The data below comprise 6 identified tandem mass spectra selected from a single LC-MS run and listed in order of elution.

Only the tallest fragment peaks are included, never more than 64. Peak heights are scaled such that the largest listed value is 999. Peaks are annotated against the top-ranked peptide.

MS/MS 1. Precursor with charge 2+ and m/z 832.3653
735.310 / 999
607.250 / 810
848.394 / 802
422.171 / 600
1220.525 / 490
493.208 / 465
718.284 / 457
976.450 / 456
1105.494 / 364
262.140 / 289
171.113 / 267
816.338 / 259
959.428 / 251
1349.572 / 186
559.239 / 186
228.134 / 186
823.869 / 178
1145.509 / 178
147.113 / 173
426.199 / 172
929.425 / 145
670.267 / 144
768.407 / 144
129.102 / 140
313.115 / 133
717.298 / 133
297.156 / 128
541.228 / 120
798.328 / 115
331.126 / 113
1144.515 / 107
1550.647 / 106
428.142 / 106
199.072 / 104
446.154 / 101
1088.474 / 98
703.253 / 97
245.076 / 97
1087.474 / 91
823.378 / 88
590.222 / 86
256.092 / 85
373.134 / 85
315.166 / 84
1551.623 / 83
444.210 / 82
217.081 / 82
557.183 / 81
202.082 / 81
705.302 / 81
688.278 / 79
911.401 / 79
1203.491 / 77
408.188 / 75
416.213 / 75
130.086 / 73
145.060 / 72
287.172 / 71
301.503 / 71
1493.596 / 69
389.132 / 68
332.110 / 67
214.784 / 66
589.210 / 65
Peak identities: 129.102 (y(1)-H2O) | 130.086 (y(1)-NH3) | 145.060 (int(GS)) | 147.113 (y(1)) | 171.113 (b(2)) | 199.072 (int(SE-H2O)) | 202.082 (int(GGS)) | 217.081 (int(SE)) | 228.134 (b(3)) | 245.076 (int(ED)) | 262.140 (y(2)) | 287.172 (a(4)) | 297.156 (b(4)-H2O) | 315.166 (b(4)) | 331.126 (int(GGSE)) | 332.110 (int(SED)) | 373.134 (int(DEQ)) | 389.132 (int(GSED)) | 416.213 (a(5)) | 422.171 (y(3)) | 426.199 (b(5)-H2O) | 444.210 (b(5)) | 493.208 (y(4)) | 541.228 (b(6)-H2O) | 559.239 (b(6)) | 590.222 (y(5)-NH3) | 607.250 (y(5)) | 670.267 (b(7)-H2O) | 688.278 (b(7)) | 717.298 (y(6)-H2O) | 718.284 (y(6)-NH3) | 735.310 (y(6)) | 798.328 (b(8)-H2O) | 816.338 (b(8)) | 848.394 (y(7)) | 929.425 (b(9)) | 959.428 (y(8)-NH3) | 976.450 (y(8)) | 1088.474 (y(9)-NH3) | 1105.494 (y(9)) | 1203.491 (y(10)-NH3) | 1220.525 (y(10)) | 1349.572 (y(11)) | 1550.647 (y(14))
Peptide candidates:
1) LGGSEDEQIQNAC[Carbamidomethyl]DK [99%]
Share of listed intensity explained: 83%; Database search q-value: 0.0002

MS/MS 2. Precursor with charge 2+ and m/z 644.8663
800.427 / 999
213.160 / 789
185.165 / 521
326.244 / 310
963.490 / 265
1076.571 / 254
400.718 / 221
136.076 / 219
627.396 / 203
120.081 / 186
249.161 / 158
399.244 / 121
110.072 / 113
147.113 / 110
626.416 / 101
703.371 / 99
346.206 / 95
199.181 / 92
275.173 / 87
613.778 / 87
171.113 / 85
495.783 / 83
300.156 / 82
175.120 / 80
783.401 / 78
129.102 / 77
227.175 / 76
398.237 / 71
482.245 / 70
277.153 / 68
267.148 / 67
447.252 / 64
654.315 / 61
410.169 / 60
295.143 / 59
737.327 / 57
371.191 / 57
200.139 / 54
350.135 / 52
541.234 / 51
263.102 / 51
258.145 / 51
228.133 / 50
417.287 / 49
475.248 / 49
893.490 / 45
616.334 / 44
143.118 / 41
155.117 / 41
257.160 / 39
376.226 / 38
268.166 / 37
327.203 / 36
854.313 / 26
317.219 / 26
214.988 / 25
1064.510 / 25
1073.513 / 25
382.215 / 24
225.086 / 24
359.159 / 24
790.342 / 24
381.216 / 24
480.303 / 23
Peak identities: 129.102 (y(1)-H2O) | 136.076 (Y immonium) | 147.113 (y(1)) | 185.165 (a(2)) | 200.139 (int(NL-CO)) | 213.160 (b(2)) | 228.133 (int(NL)) | 249.161 (int(LY-CO)) | 277.153 (int(LY)) | 300.156 (y(5)-NH3^2+) | 326.244 (b(3)) | 376.226 (int(VLY)) | 400.718 (y(7)^2+) | 482.245 (y(8)^2+) | 541.234 (int(PSNQN)) | 616.334 (y(5)) | 703.371 (y(6)) | 783.401 (y(7)-NH3) | 800.427 (y(7)) | 963.490 (y(8)) | 1076.571 (y(9))
Peptide candidates:
1) IVLYPSNQNLK [99%]
Share of listed intensity explained: 63%; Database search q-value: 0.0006

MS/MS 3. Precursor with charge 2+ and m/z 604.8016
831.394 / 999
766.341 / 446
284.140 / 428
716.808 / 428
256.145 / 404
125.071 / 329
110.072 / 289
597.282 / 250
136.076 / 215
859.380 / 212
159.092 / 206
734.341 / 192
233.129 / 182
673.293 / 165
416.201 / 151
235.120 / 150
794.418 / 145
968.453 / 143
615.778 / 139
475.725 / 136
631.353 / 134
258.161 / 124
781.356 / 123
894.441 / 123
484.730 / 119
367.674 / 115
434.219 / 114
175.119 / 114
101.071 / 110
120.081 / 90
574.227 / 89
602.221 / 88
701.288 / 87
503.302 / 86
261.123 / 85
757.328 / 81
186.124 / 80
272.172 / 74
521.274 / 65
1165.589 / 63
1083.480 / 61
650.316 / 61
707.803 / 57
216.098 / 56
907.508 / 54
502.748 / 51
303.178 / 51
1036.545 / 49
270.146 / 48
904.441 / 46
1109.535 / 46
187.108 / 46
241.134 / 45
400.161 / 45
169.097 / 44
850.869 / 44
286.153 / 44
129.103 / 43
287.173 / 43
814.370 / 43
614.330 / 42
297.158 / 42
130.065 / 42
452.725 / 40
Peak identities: 101.071 (Q immonium) | 129.103 (y(1)-H2O) | 159.092 (W immonium) | 169.097 (b(2)-H2O) | 187.108 (b(2)) | 287.173 (a(3)) | 297.158 (b(3)-H2O) | 502.748 (y(8)-H2O^2+) | 521.274 (y(4)) | 650.316 (y(5)) | 781.356 (y(6)) | 894.441 (y(7)) | 1109.535 (y(9))
Peptide candidates:
1) VSQLMEWTSK [90%]
Share of listed intensity explained: 12%; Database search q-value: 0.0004

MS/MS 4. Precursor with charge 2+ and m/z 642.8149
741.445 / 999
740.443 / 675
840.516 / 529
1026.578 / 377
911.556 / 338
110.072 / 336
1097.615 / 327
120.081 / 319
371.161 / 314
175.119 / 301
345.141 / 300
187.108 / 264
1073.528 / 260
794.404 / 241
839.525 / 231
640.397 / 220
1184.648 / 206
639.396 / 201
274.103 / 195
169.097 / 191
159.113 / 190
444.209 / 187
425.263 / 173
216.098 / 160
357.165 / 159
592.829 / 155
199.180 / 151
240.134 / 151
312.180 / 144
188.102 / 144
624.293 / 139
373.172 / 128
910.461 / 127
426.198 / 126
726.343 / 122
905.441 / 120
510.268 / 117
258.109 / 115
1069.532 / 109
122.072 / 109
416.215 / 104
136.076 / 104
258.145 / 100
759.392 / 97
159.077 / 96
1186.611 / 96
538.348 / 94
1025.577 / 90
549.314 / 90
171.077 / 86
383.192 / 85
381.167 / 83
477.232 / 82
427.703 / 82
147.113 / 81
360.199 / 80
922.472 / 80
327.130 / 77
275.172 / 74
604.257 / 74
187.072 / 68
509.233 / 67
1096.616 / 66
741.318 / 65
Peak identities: 120.081 (F immonium) | 147.113 (y(1)) | 188.102 (a(2)) | 216.098 (b(2)) | 258.145 (y(2)-NH3) | 275.172 (y(2)) | 373.172 (y(3)-NH3) | 477.232 (y(4)) | 794.404 (y(7)) | 905.441 (y(8)-NH3) | 922.472 (y(8)) | 1069.532 (y(9))
Peptide candidates:
1) NTFQGIFSDQK [99%]
Share of listed intensity explained: 14%; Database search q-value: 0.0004
Probably co-isolated: VSADAVTTILHR/2 at m/z 641.86, with 175.119 (y(1)) | 187.108 (b(2)) | 312.180 (y(2)) | 425.263 (y(3)) | 444.209 (b(5)) | 538.348 (y(4)) | 639.396 (y(5)) | 740.443 (y(6)) | 1025.577 (y(9)) | 1096.616 (y(10))

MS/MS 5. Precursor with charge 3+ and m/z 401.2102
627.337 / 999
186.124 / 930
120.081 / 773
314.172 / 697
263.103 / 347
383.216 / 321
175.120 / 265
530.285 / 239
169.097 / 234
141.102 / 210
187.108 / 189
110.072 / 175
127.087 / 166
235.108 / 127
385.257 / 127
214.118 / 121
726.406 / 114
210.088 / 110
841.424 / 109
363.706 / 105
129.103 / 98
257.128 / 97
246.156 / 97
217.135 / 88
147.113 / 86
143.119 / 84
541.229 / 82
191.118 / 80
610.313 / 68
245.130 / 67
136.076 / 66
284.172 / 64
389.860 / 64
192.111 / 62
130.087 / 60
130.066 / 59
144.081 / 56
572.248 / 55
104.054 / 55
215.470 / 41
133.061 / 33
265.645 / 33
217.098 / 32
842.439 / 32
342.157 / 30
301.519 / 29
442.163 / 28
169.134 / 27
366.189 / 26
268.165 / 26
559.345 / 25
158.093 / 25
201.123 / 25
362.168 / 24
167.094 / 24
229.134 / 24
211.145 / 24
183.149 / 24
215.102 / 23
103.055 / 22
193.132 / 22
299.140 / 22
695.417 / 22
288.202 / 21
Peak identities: 110.072 (H immonium) | 120.081 (F immonium) | 158.093 (y(1)-NH3) | 175.120 (y(1)) | 186.124 (a(2)) | 187.108 (int(DV-CO)) | 192.111 (y(3)^2+) | 214.118 (b(2)) | 215.102 (int(DV)) | 217.135 (int(PF-CO)) | 235.108 (int(FD-CO)) | 245.130 (int(PF)) | 246.156 (y(2)) | 263.103 (int(FD)) | 265.645 (y(4)^2+) | 314.172 (y(5)^2+) | 363.706 (y(6)^2+) | 366.189 (y(3)-NH3) | 383.216 (y(3)) | 530.285 (y(4)) | 610.313 (y(5)-NH3) | 627.337 (y(5)) | 726.406 (y(6)) | 841.424 (y(7))
Peptide candidates:
1) NVFDVPFHAR [99%]
Share of listed intensity explained: 71%; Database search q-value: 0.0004

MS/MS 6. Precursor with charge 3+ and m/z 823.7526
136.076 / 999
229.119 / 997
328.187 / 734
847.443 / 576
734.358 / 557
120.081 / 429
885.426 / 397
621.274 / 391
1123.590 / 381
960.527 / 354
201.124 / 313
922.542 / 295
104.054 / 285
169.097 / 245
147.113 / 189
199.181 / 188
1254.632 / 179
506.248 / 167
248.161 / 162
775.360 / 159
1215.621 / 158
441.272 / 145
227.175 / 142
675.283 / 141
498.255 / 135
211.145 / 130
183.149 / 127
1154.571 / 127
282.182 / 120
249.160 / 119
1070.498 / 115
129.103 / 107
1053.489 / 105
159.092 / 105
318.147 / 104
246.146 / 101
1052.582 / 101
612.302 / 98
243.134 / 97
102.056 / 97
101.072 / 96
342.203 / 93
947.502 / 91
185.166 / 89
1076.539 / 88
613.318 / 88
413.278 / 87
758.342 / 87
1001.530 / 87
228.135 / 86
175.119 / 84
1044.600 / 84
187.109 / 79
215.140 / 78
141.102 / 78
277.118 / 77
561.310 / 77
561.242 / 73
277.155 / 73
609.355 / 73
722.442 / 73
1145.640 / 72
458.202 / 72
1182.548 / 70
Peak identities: 102.056 (E immonium) | 104.054 (M immonium) | 129.103 (y(1)-H2O) | 136.076 (Y immonium) | 141.102 (int(PA-CO)) | 147.113 (y(1)) | 169.097 (int(PA)) | 183.149 (int(LP-CO)) | 199.181 (int(LL-CO)) | 201.124 (a(2)) | 211.145 (int(LP)) | 215.140 (int(LT)) | 227.175 (int(LL)) | 229.119 (b(2)) | 248.161 (y(2)) | 249.160 (int(YL-CO)) | 277.155 (int(YL)) | 282.182 (int(LPA)) | 328.187 (b(3)) | 342.203 (int(EVL)) | 413.278 (a(4)) | 441.272 (b(4)) | 498.255 (int(PALTD)) | 506.248 (y(4)) | 612.302 (int(PALTDN)) | 621.274 (y(5)) | 722.442 (b(7)) | 734.358 (y(6)) | 847.443 (y(7)) | 960.527 (y(8)) | 1123.590 (y(9)) | 1215.621 (b(11)) | 1254.632 (y(10))
Peptide candidates:
1) VEVLPALTDNYMYLLIDEETK [99%]
Share of listed intensity explained: 70%; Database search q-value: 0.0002

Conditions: Sample details: organism: Gallus gallus; fraction: high-pH fraction 7. Peptides were generated by digestion with trypsin. Spectra from Q Exactive, fragmentation method HCD.